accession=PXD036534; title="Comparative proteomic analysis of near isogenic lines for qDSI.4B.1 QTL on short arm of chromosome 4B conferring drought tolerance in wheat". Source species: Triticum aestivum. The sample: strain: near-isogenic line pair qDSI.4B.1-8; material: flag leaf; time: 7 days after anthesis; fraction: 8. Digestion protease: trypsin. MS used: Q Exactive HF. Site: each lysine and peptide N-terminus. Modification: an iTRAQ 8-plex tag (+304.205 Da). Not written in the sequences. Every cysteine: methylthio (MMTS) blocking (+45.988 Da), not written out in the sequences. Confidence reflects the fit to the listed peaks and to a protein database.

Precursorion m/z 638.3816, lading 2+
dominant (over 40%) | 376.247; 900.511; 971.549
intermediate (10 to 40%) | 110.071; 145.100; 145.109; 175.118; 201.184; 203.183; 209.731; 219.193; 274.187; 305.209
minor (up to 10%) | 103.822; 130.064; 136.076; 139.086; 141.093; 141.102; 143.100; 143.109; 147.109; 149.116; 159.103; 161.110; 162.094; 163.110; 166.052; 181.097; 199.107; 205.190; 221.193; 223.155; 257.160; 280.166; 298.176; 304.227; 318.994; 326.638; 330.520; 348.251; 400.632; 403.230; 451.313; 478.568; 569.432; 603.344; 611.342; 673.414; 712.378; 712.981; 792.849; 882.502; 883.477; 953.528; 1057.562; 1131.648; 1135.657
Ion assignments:
m/z 175.12: y1 +R
m/z 274.19: y2 +V
m/z 403.23: y3 +E
m/z 603.34: y5 +LS
m/z 900.51: y8 +PTV
m/z 376.25: b1 +A
m/z 673.41: b4 +PTV
m/z 257.16: y2-17
m/z 882.50: y8-18
m/z 883.48: y8-17
m/z 348.25: a1
m/z 181.10: internal-PT-18
m/z 199.11: internal-PT
m/z 280.17: internal-PTV-18
m/z 298.18: internal-PTV
m/z 305.21: whole tag
Leading candidate: APTVLSEVR
Conf.: probable, 95%
Other contenders: nothing close
PTMs: only the fixed ones; Elemental formula: C49[13C]7H98N15[15N]O17; Calculated monoisotopic mass: 1274.7501 Da; Matched intensity: 47%; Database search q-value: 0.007